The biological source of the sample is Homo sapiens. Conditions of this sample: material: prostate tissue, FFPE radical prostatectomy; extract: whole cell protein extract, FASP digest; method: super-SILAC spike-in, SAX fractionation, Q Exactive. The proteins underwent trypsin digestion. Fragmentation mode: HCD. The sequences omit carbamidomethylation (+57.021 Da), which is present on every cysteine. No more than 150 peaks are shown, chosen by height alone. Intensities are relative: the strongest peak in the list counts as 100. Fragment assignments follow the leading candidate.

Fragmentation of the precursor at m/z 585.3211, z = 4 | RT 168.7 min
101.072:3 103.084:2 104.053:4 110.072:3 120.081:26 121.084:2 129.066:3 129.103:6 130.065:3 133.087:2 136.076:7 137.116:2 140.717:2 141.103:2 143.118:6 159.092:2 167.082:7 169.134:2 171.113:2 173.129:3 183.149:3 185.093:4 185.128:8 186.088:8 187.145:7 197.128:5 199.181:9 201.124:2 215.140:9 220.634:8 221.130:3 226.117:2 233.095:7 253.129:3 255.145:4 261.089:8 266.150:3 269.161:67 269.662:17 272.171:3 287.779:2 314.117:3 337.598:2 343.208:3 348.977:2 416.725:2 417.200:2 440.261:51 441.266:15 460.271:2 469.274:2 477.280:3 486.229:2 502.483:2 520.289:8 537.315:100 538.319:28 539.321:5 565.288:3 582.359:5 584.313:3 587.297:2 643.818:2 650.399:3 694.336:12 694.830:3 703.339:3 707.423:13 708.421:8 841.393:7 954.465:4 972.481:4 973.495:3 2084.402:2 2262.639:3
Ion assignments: 272.171 y2 | 343.208 y3 | 440.261 y4 | 220.634 y4++ | 537.315 y5 | 269.161 y5++ | 650.399 y6 | 707.423 y7 | 261.089 b2 | 972.481 b9 | 703.339 b13++ | 255.145 y2-NH3 | 520.289 y5-NH3 | 314.117 b3-H2O | 841.393 b8-H2O | 954.465 b9-H2O | 643.818 b12-H2O++ | 694.336 b13-H2O++ | 233.095 a2 | 129.066 int(AG) | 143.118 int(LG-CO) | 171.113 int(LG) | 186.088 int(GQ) | 187.145 int(TL-CO) | 197.128 int(TL-H2O) | 215.140 int(TL) | 266.150 int(PPA) | 101.072 imm. Q | 104.053 imm. M | 120.081 imm. F | 121.084 imm. F iso1 | 269.662 y5++ iso1 | 441.266 y4 iso1 | 538.319 y5 iso1 | 539.321 y5 iso2 | 708.421 y7 iso1
Putative IDs: {"EMAGDNKLLGQFTLIGIPPAPR": 0.90}
Mods: none; Theoretical neutral mass: 2337.2515 Da; Mass error: +1.6 ppm; Intensity explained: 79%; Bonds covered: 9 of 21; Residues the ladder does not order: E1-M2, A3-L9, G10-T13, P21-R22